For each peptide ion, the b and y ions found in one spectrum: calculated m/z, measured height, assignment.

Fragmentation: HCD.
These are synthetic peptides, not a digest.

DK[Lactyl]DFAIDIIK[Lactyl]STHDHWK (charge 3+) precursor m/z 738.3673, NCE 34
147.1128 : 22.6 y1
316.1503 : 87.4 b2
333.1921 : 40.1 y2
431.1772 : 100.0 b3
470.2510 : 39.4 y3
555.7700 : 12.9 y8^2+
578.2457 : 15.9 b4
585.2780 : 17.1 y4
612.3120 : 12.5 y9^2+
649.2828 : 16.6 b5
668.8541 : 22.2 y10^2+
722.3369 : 19.5 y5
726.3675 : 17.3 y11^2+
782.9095 : 30.3 y12^2+
818.4281 : 19.7 y13^2+
823.3846 : 25.6 y6
891.9623 : 18.6 y14^2+
910.4166 : 86.9 y7
949.4758 : 19.8 y15^2+
1110.5327 : 94.5 y8
1223.6167 : 65.3 y9
1336.7008 : 22.3 y10
1451.7278 : 45.8 y11
1564.8118 : 7.2 y12

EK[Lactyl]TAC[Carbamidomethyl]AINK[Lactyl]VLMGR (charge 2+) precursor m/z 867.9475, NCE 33
175.1190 : 69.1 y1
232.1404 : 46.8 y2
330.1660 : 42.5 b2
363.1809 : 38.3 y3
423.7049 : 44.3 b7^2+
431.2137 : 28.0 b3
476.2650 : 56.0 y4
575.3334 : 32.7 y5
775.4495 : 19.1 y6
889.4924 : 100.0 y7
1002.5765 : 78.0 y8
1073.6135 : 93.4 y9

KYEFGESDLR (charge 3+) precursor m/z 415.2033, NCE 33
175.1190 : 39.6 y1
245.6346 : 2.2 y4^2+
288.2030 : 100.0 y2
292.1656 : 4.3 b2
403.2299 : 15.8 y3
421.2082 : 15.0 b3
490.2620 : 26.3 y4
568.2766 : 5.9 b4
619.3046 : 16.8 y5
625.2980 : 6.7 b5
676.3260 : 6.0 y6
754.3406 : 2.5 b6

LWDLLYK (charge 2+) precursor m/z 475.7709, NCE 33
147.1128 : 31.5 y1
300.1707 : 27.4 b2
310.1761 : 100.0 y2
415.1976 : 31.3 b3
528.2817 : 5.4 b4
837.4505 : 32.3 y6

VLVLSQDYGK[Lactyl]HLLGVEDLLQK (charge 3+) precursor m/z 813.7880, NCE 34
147.1128 : 12.5 y1
213.1598 : 100.0 b2
275.1714 : 9.7 y2
312.2282 : 30.2 b3
373.2082 : 3.1 y6^2+
388.2554 : 9.0 y3
501.3395 : 8.2 y4
616.3665 : 7.1 y5
632.8666 : 3.6 y11^2+
745.4091 : 8.4 y6
842.9670 : 7.8 y14^2+
900.4805 : 5.5 y15^2+
901.4989 : 23.9 y8
1008.0258 : 18.7 y17^2+
1014.5830 : 15.7 y9
1064.5679 : 11.5 y18^2+
1114.1021 : 10.3 y19^2+
1127.6670 : 8.5 y10
1264.7260 : 16.6 y11
1521.8635 : 5.6 y13

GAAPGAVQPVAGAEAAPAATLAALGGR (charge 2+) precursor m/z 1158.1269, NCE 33
175.1190 : 75.3 y1
200.1030 : 19.0 b3
297.1557 : 32.0 b4
402.2459 : 21.2 y4
425.2143 : 48.5 b6
524.2827 : 64.4 b7
652.3413 : 42.1 b8
997.5789 : 66.3 y11
1139.6531 : 59.2 y13
1268.6957 : 22.3 y14
1396.7543 : 69.8 y16
1467.7914 : 55.2 y17
1663.9126 : 100.0 y19
1791.9712 : 24.0 y20

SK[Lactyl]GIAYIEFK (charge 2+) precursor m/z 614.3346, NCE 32
147.1128 : 17.1 y1
288.1554 : 67.0 b2
294.1812 : 43.2 y2
345.1768 : 68.9 b3
350.1892 : 0.2 y5^2+
403.2263 : 0.1 b7^2+
423.2238 : 25.0 y3
458.2609 : 6.4 b4
529.2980 : 5.8 b5
536.3079 : 19.7 y4
570.8186 : 6.8 y9^2+
692.3614 : 1.6 b6
699.3712 : 21.7 y5
770.4083 : 46.9 y6
805.4454 : 0.8 b7
883.4924 : 13.9 y7
934.4880 : 0.2 b8
940.5139 : 100.0 y8
1140.6299 : 0.7 y9

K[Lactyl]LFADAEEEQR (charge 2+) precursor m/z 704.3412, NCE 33
175.1190 : 13.4 y1
303.1775 : 11.3 y2
314.2074 : 22.5 b2
432.2201 : 4.4 y3
461.2758 : 20.3 b3
532.3130 : 1.2 b4
561.2627 : 8.0 y4
690.3053 : 7.4 y5
761.3424 : 34.9 y6
876.3694 : 27.1 y7
947.4065 : 43.4 y8
1094.4749 : 100.0 y9
1207.5590 : 17.0 y10

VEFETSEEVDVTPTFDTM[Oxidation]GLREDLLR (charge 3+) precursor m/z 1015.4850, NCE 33
175.1190 : 44.5 y1
229.1183 : 100.0 b2
376.1867 : 20.3 b3
401.2871 : 42.0 y3
505.2293 : 14.5 b4
610.3268 : 45.2 y10^2+
645.3566 : 8.9 y5
840.4247 : 56.8 y14^2+
890.9485 : 26.3 y15^2+
940.4827 : 47.5 y16^2+
997.9962 : 57.5 y17^2+
1047.5304 : 57.7 y18^2+
1112.0518 : 45.9 y19^2+
1176.5730 : 27.1 y20^2+
1219.6464 : 10.9 y10
1220.0890 : 54.2 y21^2+
1270.6129 : 30.1 y22^2+
1335.1342 : 17.3 y23^2+

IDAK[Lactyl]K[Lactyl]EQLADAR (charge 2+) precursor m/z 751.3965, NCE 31
175.1190 : 35.1 y1
229.1183 : 46.6 b2
246.1561 : 91.4 y2
300.1554 : 16.5 b3
337.1850 : 1.2 y6^2+
361.1830 : 26.9 y3
432.2201 : 26.4 y4
500.2715 : 19.4 b4
501.7644 : 1.7 y8^2+
535.7900 : 0.3 b8^2+
545.3042 : 31.1 y5
571.3086 : 1.3 b9^2+
601.8224 : 20.3 y9^2+
664.3406 : 0.5 b11^2+
673.3628 : 46.3 y6
694.8544 : 1.5 y11^2+
700.3876 : 5.8 b5
802.4053 : 98.6 y7
829.4302 : 3.5 b6
957.4888 : 4.1 b7
1002.5214 : 100.0 y8
1070.5729 : 2.1 b8
1202.6376 : 15.1 y9
1256.6368 : 0.5 b10
1273.6747 : 14.8 y10
1388.7015 : 7.0 y11

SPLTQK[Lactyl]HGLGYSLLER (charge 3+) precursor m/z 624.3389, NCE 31
175.1190 : 100.0 y1
185.0921 : 74.6 b2
209.1264 : 6.0 y3^2+
304.1616 : 33.9 y2
399.2238 : 3.0 b4
417.2456 : 7.9 y3
432.7323 : 1.4 b7^2+
461.2431 : 8.5 b8^2+
517.7851 : 1.9 b9^2+
530.3297 : 5.6 y4
546.2958 : 14.2 b10^2+
572.8091 : 21.9 y10^2+
617.3617 : 23.3 y5
671.3435 : 6.6 b12^2+
672.8671 : 16.8 y11^2+
736.8964 : 8.1 y12^2+
780.4250 : 15.2 y6
784.4276 : 1.7 b14^2+
787.4203 : 41.3 y13^2+
837.4465 : 43.0 y7
843.9623 : 39.8 y14^2+
864.4574 : 11.5 b7
892.4887 : 6.1 y15^2+
950.5306 : 8.9 y8
1007.5520 : 33.3 y9
1034.5629 : 0.7 b9
1091.5844 : 1.2 b10
1144.6110 : 20.0 y10

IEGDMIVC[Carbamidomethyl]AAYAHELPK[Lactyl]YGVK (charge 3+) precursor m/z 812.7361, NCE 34
147.1128 : 24.3 y1
243.1339 : 60.4 b2
246.1812 : 6.2 y2
300.1554 : 10.3 b3
303.2027 : 23.5 y3
415.1823 : 21.8 b4
466.2660 : 30.8 y4
546.2228 : 14.6 b5
571.8138 : 11.2 y9^2+
607.3324 : 4.9 y10^2+
659.3069 : 2.4 b6
666.3821 : 6.7 y5
688.8641 : 6.8 y11^2+
724.3826 : 7.0 y12^2+
759.9012 : 7.5 y13^2+
763.4349 : 100.0 y6
876.5189 : 28.9 y7
1005.5615 : 37.0 y8
1069.0265 : 17.4 y18^2+
1097.5372 : 3.2 y19^2+
1142.6205 : 56.2 y9
1213.6576 : 40.2 y10
1376.7208 : 32.4 y11
1447.7579 : 23.6 y12
1518.7952 : 16.6 y13